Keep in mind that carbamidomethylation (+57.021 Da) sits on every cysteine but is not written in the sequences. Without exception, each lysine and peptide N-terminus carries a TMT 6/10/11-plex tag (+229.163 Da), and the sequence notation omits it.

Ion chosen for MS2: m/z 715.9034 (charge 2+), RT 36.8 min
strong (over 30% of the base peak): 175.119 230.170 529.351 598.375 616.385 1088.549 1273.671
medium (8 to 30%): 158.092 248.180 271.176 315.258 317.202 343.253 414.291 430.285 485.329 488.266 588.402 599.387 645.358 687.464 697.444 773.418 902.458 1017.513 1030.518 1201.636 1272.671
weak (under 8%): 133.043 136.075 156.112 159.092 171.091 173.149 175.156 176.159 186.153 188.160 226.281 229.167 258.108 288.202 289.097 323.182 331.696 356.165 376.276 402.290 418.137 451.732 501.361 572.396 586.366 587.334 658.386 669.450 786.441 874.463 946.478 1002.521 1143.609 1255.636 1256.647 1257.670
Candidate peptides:
1. IAACQEQILR	99%
Modified residues: only the fixed ones | Elemental formula: C58[13C]4H108N17[15N]O18S | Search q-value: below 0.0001 | Protein: Programmed cell death protein 2-like (PDCD2L, Q9BRP1) | Position in protein: 257-266 | Organism: Homo sapiens | Order taken from the database: none
Fragment assignments: 175.119: y1, 288.202: y2, 658.386: y5, 786.441: y6, 946.478: y7, 1017.513: y8, 1088.549: y9, 343.253: b1, 414.291: b2, 485.329: b3, 645.358: b4, 773.418: b5, 902.458: b6, 1030.518: b7, 1143.609: b8, 158.092: y1-NH3, 271.176: y2-NH3, 315.258: a1, 874.463: a6, 1002.521: a7, 418.137: int CQE, 133.043: imm. C(cam), 230.170: cleaved tag

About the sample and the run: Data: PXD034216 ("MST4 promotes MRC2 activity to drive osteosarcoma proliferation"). Material from Homo sapiens was analysed. Experimental condition: strain: SaOS-2; material: osteosarcoma cells; tmt mix: MST4 overexpression and empty vector control, three replicates each. Protease: trypsin. The fragmentation method was HCD, and the measurements were made on Orbitrap Fusion.